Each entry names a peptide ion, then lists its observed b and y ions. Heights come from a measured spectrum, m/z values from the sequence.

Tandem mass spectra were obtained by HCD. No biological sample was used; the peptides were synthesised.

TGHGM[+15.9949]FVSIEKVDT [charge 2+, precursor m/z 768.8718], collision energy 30
120.07 6 [y1] / 235.09 10 [y2] / 296.14 58 [b3] / 334.16 4 [y3] / 353.16 21 [b4]
417.18 5 [b8(2+)] / 462.26 39 [y4] / 500.19 23 [b5] / 538.25 7 [b10(2+)] / 591.30 24 [y5]
602.29 17 [b11(2+)] / 647.26 24 [b6] / 651.83 100 [b12(2+)] / 689.84 34 [y12(2+)] / 704.38 10 [y6]
709.34 90 [b13(2+)] / 718.35 25 [y13(2+)] / 746.33 55 [b7] / 791.41 22 [y7] / 833.36 26 [b8]
890.48 7 [y8] / 946.45 32 [b9] / 1037.55 4 [y9] / 1075.49 84 [b10] / 1203.58 13 [b11]
1241.61 16 [y11]

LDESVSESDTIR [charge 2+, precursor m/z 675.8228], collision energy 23
175.12 4 [y1] / 229.12 21 [b2] / 288.20 2 [y2] / 358.16 14 [b3] / 389.25 3 [y3]
404.20 1 [y7(2+)] / 445.19 12 [b4] / 453.73 1 [y8(2+)] / 497.25 1 [y9(2+)] / 504.28 5 [y4]
544.26 13 [b5] / 561.77 8 [y10(2+)] / 591.31 19 [y5] / 619.28 2 [y11(2+)] / 631.29 2 [b6]
720.35 18 [y6] / 760.34 2 [b7] / 807.38 100 [y7] / 847.37 1 [b8] / 906.45 20 [y8]
962.39 1 [b9] / 993.48 23 [y9] / 1063.44 1 [b10] / 1122.53 12 [y10] / 1176.53 1 [b11]
1237.55 6 [y11]

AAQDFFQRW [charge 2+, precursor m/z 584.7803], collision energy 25
143.08 23 [b2] / 205.10 9 [y1] / 271.14 17 [b3] / 318.67 3 [y4(2+)] / 361.20 28 [y2]
386.17 20 [b4] / 392.20 2 [y5(2+)] / 482.74 6 [b8(2+)] / 489.26 33 [y3] / 513.74 48 [y7(2+)]
533.24 9 [b5] / 549.26 14 [y8(2+)] / 636.33 60 [y4] / 680.30 4 [b6] / 783.39 43 [y5]
808.36 4 [b7] / 898.42 100 [y6] / 964.46 12 [b8] / 1026.48 28 [y7] / 1097.52 2 [y8]

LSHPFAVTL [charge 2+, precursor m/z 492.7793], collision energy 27
132.10 54 [y1] / 201.12 5 [b2] / 233.15 100 [y2] / 327.17 4 [b6(2+)] / 332.22 1 [y3]
338.18 27 [b3] / 376.71 3 [b7(2+)] / 427.23 13 [b8(2+)] / 435.24 1 [b4] / 582.30 7 [b5]
647.38 1 [y6] / 653.34 56 [b6] / 752.41 85 [b7] / 853.46 29 [b8] / 871.47 2 [y8]

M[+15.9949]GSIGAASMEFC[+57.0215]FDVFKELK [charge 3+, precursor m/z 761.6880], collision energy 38
147.11 28 [y1] / 205.06 100 [b2] / 260.20 25 [y2] / 292.10 29 [b3] / 389.24 13 [y3]
517.33 24 [y4] / 593.30 5 [y9(2+)] / 664.40 27 [y5] / 763.47 15 [y6] / 878.50 21 [y7]
1025.57 17 [y8] / 1185.60 21 [y9] / 1332.67 16 [y10]

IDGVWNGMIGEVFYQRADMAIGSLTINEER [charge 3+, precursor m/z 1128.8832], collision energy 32
175.12 41 [y1] / 229.12 39 [b2] / 286.14 100 [b3] / 304.16 23 [y2] / 385.21 32 [b4]
571.29 14 [b5] / 660.33 10 [y5] / 685.33 15 [b6] / 761.38 20 [y6] / 838.43 20 [y15(2+)]
874.46 11 [y7] / 902.45 14 [y16(2+)] / 961.49 12 [y8] / 983.99 13 [y17(2+)] / 1018.52 52 [y9]
1057.52 35 [y18(2+)] / 1107.05 31 [y19(2+)] / 1131.60 18 [y10] / 1200.09 93 [y21(2+)] / 1256.63 62 [y22(2+)]
1322.15 24 [y23(2+)] / 1333.68 45 [y12] / 1350.66 70 [y24(2+)] / 1407.68 53 [y25(2+)] / 1500.72 32 [y26(2+)]

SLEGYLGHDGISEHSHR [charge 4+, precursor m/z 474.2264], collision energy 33
175.12 45 [y1] / 201.12 54 [b2] / 268.64 20 [y4(2+)] / 376.68 13 [y6(2+)] / 392.18 16 [y10(3+)]
399.21 43 [y3] / 411.19 24 [y11(3+)] / 448.88 24 [y12(3+)] / 461.73 16 [y8(2+)] / 503.24 16 [y13(3+)]
519.24 20 [y9(2+)] / 522.25 28 [y14(3+)] / 536.27 33 [y4] / 565.26 13 [y15(3+)] / 587.77 37 [y10(2+)]
616.28 100 [y11(2+)] / 663.33 16 [b6] / 665.31 12 [y5] / 672.82 45 [y12(2+)] / 752.34 27 [y6]
754.36 7 [y13(2+)] / 782.87 7 [y14(2+)] / 922.45 16 [y8] / 1037.48 16 [y9]

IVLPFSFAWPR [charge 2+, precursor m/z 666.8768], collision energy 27
175.12 20 [y1] / 213.16 74 [b2] / 272.17 4 [y2] / 326.24 14 [b3] / 458.25 6 [y3]
504.26 59 [y8(2+)] / 529.29 7 [y4] / 560.80 38 [y9(2+)] / 763.39 19 [y6] / 875.50 4 [b8]
910.46 10 [y7] / 1007.51 100 [y8] / 1120.59 20 [y9]